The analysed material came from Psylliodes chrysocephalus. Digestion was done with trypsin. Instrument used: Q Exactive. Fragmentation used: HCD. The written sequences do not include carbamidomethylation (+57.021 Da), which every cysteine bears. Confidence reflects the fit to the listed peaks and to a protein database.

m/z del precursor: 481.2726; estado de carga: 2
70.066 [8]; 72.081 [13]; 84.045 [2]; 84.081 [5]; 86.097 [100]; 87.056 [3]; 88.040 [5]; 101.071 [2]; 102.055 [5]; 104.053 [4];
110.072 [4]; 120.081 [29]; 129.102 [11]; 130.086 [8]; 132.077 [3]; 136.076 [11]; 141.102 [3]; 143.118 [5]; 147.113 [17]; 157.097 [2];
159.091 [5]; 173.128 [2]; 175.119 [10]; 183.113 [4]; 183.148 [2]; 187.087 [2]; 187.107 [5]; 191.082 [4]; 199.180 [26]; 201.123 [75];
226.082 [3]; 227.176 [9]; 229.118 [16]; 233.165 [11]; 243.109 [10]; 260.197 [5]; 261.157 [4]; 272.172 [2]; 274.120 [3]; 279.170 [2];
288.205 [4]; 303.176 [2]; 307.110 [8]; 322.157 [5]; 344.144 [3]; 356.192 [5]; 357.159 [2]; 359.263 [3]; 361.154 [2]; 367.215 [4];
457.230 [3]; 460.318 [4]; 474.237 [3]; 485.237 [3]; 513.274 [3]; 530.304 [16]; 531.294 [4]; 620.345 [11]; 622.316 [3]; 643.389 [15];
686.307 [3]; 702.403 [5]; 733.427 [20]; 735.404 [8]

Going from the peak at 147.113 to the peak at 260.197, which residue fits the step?
A gap of 113.084 fits leucine or isoleucine (L/I), residue mass 113.084.

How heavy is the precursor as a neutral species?
The expression (m/z − 1.00728) × 2 evaluates to 960.531 Da.

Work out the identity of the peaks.
y1 +K	147.113
y2 +L	260.197
y3 +V	359.263
y4 +T	460.318
y5 +C	620.345
y6 +L	733.427
y6²⁺	367.215
b2 +DI	229.118
y1-H2O	129.102
y1-NH3	130.086
a1	88.040
a2	201.123
internal IL-CO	199.180
internal IL	227.176
internal LC	274.120
internal CTV	361.154
internal LCTV	474.237
immonium V	72.081
immonium K-NH3	84.081
immonium L/I	86.097

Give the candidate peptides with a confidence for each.
DILCTVLK
Confidence: 0.99
Alternative assignments: none in contention
Likely co-fragmented peptide: NQLENSLLNQLR, 3+, precursor 481.26. Ions: y1 175.119, b2 243.109, y2 288.205, b3 356.192, b4 485.237, y4 530.304, y5 643.389, b6 686.307